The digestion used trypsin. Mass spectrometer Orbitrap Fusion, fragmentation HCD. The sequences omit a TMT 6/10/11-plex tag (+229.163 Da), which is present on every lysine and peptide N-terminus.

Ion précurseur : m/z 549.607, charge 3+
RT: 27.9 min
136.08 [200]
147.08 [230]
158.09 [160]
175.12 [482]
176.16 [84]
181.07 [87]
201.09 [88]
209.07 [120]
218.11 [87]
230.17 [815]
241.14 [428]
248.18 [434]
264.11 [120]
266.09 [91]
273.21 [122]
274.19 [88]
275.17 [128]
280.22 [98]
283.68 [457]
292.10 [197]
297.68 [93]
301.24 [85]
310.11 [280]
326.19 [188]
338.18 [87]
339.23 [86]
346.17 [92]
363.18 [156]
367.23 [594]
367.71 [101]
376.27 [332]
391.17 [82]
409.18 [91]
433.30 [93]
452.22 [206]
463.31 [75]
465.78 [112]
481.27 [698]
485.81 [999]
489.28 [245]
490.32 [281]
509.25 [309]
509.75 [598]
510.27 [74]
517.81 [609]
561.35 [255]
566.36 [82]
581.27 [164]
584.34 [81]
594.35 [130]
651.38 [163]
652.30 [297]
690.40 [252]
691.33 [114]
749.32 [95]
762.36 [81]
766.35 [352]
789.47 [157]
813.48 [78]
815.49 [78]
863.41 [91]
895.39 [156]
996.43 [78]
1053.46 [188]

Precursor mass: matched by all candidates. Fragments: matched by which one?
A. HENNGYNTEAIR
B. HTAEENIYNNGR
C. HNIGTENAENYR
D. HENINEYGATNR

HNIGTENAENYR, candidate C. Matched fragment ions of the b and y series: 2 for A, 2 for B, 16 for C and 2 for D.

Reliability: 0.99
Peaks accounted for:
136.08 immonium Y
158.09 y1-NH3
175.12 y1
230.17 intact tag
241.14 b2²⁺
297.68 b3²⁺
326.19 b4²⁺
338.18 y2
339.23 a1
367.23 b1
367.71 b5-H2O²⁺
452.22 y3
481.27 b2
566.36 a3
581.27 y4
594.35 b3
651.38 b4
652.30 y5
749.32 y6-NH3
766.35 y6
895.39 y7
996.43 y8
1053.46 y9